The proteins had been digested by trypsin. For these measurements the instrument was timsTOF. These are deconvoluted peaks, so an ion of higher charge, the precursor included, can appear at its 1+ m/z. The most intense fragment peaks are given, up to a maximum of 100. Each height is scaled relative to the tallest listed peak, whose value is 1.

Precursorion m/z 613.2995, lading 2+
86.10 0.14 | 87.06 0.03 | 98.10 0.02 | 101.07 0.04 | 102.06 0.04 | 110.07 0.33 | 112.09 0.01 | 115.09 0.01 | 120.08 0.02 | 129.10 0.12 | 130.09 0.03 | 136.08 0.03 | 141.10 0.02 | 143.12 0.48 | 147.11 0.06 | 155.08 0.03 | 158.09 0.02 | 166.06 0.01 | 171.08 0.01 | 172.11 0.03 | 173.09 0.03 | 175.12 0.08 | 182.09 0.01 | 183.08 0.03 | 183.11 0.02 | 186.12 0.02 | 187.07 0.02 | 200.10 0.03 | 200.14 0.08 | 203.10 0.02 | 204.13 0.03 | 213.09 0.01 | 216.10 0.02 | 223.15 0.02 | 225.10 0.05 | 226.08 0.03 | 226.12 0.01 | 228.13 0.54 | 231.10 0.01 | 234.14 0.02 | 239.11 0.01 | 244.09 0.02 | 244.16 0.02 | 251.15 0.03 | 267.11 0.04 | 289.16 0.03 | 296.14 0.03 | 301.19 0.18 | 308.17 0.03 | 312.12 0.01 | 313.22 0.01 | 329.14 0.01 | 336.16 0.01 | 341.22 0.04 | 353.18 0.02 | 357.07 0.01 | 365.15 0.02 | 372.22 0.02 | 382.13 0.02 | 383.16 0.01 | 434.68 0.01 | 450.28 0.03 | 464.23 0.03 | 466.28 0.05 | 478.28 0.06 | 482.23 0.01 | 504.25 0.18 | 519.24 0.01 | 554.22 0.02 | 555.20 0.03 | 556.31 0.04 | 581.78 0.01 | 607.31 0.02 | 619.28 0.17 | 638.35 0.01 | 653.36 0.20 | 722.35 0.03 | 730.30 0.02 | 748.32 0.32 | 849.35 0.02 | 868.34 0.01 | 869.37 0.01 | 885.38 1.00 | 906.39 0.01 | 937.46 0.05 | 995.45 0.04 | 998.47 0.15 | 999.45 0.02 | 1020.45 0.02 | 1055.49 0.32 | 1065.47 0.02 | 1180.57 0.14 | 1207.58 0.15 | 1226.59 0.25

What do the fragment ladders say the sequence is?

Precursor m/z = 613.2995, charge = 2+, neutral mass = 1224.584 Da.

We read the y series from the C-terminus, starting from water plus a proton (19.018):
y1 175.12: +156.10 = R
y2 289.16: +114.04 = N
y4 504.25: +215.09 = a gap that may be N + T, or Q + S (this step gives no order)
y5 619.28: +115.03 = D
y6 748.32: +129.04 = E
y7 885.38: +137.06 = H
y8 998.47: +113.09 = L/I
y9 1055.49: +57.02 = G
From the last y ion to the intact peptide (MH+): 170.10 = L/I with the terminal +57.02

b ladder, starting at 1.007 for a proton, read from the N-terminus:
b2 228.13: +227.12 = a gap that may be A + R, or L/I + N, or Q + V (this step gives no order)
b3 341.22: +113.09 = L/I
b4 478.28: +137.06 = H
b6 722.35: +244.07 = a gap that may be D + E, or M(+15.99) + P (this step gives no order)

The steps fix [Carbamidomethyl]-LGLHED<215.09>NR, where a mass stands for residues that they leave open. Any L could be I.

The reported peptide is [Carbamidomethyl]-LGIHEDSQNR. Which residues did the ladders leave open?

215.09 Da is SQ, whose residues add up to 215.091.
Whole peptide: calculated 1224.585 Da, measured 1224.584.

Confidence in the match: 85%
Annotated peaks: 86.10 (Imm-L/I), 87.06 (Imm-N), 101.07 (Imm-Q), 102.06 (Imm-E), 110.07 (Imm-H), 112.09 (Imm-R-NH3), 143.12 (a1), 158.09 (y1-NH3), 175.12 (y1), 200.14 (a2), 216.10 (int(SQ)), 223.15 (int(IH-CO)), 228.13 (b2), 239.11 (int(HE-CO)), 251.15 (int(IH)), 267.11 (int(HE)), 289.16 (y2), 308.17 (int(GIH)), 313.22 (a3), 341.22 (b3), 382.13 (int(HED)), 434.68 (y7-NH3++), 450.28 (a4), 478.28 (b4), 504.25 (y4), 519.24 (y9-H2O++), 619.28 (y5), 722.35 (b6), 748.32 (y6), 885.38 (y7), 998.47 (y8), 1055.49 (y9)